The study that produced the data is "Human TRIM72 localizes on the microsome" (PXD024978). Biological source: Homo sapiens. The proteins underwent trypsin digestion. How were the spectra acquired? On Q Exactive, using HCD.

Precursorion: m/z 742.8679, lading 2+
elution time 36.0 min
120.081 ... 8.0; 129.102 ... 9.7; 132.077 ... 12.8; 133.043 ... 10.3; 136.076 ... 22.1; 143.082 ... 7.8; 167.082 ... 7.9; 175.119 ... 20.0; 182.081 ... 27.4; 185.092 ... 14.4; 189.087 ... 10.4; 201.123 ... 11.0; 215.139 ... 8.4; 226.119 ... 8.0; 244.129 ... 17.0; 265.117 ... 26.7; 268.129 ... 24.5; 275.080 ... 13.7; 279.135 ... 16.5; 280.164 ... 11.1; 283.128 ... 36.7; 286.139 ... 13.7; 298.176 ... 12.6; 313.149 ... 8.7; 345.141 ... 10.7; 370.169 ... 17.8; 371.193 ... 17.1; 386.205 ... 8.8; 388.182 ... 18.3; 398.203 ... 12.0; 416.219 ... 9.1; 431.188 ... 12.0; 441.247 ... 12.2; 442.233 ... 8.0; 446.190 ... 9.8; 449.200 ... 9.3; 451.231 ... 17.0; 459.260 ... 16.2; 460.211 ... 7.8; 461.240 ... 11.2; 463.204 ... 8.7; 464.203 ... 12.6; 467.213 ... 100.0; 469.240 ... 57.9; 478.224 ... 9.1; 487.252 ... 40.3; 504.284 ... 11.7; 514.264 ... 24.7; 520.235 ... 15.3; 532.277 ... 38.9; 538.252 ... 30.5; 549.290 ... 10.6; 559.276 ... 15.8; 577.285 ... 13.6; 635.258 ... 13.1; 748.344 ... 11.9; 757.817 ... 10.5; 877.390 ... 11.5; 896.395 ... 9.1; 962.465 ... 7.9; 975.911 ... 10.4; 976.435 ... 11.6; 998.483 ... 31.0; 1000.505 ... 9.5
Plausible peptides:
- AATSGVPSIYAPSTY, confident
Modifications: none
Chemical formula: C67H101N15O23
Calculated mass: 1483.7195 Da
Error: +1.2 ppm
Matched intensity: 61%
Backbone bonds with an ion: 8 of 14
Protein: Lipolysis-stimulated lipoprotein receptor (LSR, Q86X29)
Protein positions: 314-328
Measured neutral mass: 1483.721 Da
Cleavage: one end was not made by the enzyme
Order not shown by the fragments: S4-G5, P7-Y10, P12-S13
Fragment ions: 136.08: imm Y, 143.08: b2, 167.08: PS-H2O internal, 182.08: y1, 185.09: PS internal, 189.09: TS internal, 201.12: SI internal, 226.12: b3-H2O, 244.13: b3, 265.12: y2-H2O, 268.13: PST-H2O internal, 280.16: PSI-H2O internal, 283.13: y2, 286.14: PST internal, 298.18: PSI internal, 313.15: b4-H2O, 370.17: b5-H2O, 388.18: b5, 449.20: y4-H2O, 459.26: a6, 461.24: PSIY internal, 467.21: y4, 469.24: b6-H2O, 487.25: b6, 520.24: y5-H2O, 532.28: PSIYA internal, 538.25: y5, 998.48: y9, 1000.51: b11-H2O